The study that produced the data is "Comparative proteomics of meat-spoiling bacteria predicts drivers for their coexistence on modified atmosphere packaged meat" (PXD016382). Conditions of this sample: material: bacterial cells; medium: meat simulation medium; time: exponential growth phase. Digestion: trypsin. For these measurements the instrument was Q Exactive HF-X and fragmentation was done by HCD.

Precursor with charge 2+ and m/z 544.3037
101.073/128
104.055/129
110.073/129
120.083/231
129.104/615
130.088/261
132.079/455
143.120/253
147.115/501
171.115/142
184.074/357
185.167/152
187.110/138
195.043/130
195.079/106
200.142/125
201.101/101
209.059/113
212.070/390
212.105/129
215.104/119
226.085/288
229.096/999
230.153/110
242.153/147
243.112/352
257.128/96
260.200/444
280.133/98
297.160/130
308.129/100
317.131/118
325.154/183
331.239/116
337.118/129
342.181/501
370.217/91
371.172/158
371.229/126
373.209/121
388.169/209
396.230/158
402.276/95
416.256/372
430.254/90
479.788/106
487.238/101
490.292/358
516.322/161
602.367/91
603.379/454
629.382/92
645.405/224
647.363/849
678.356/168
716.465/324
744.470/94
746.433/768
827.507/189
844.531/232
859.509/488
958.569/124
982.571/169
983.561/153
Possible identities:
1. NNLVMNAAIK [90%]
Calculated mass: 1086.5856 Da
Precursor mass error: +6.7 ppm
Backbone bonds with an ion: 8 of 9
Residues whose order the peaks leave open: none
Annotation: 147.115 y_1, 260.200 y_2, 331.239 y_3, 402.276 y_4, 516.322 y_5, 647.363 y_6, 746.433 y_7, 229.096 b_2, 342.181 b_3, 129.104 y_1-H2O, 130.088 y_1-NH3, 212.070 b_2-NH3, 325.154 b_3-NH3, 201.101 a_2, 257.128 int NAA, 317.131 int MNA, 388.169 int MNAA, 104.055 Imm-M
Another precursor seems to contribute: NPNTMLVDVTKPATK [z=3] - 212.105 b_2, 416.256 y_4, 645.405 y_6, 744.470 y_7, 958.569 y_9